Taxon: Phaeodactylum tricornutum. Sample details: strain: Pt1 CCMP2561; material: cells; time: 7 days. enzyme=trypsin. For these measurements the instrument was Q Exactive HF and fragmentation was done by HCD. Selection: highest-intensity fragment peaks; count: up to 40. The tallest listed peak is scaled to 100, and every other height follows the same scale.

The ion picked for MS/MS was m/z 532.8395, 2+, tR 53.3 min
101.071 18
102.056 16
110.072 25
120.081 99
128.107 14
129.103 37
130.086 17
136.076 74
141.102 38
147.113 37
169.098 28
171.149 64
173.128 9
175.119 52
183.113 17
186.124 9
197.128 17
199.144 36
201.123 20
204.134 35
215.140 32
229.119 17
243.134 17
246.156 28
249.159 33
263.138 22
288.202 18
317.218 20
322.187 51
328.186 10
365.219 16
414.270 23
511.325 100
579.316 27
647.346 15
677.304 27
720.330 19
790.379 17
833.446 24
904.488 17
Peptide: VVEIIPPAVK (99%)
Monoisotopic mass: 1063.6641 Da | Mass error: +0.3 ppm | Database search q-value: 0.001 | Protein: Ketoreductase domain-containing protein (PHATR_46707, B5Y3J1) | Taxon: Phaeodactylum tricornutum | Neutral mass: 1063.664 Da | Order taken from the database: A8-V9
Fragment annotation: y_5 = 511.325; a_2 = 171.149; y_1-H2O = 129.103; y_1 = 147.113; b_2 = 199.144; y_4 = 414.270; y_3 = 317.218; y_1-NH3 = 130.086; imm(E) = 102.056; internal-PPAV = 365.219; b_3 = 328.186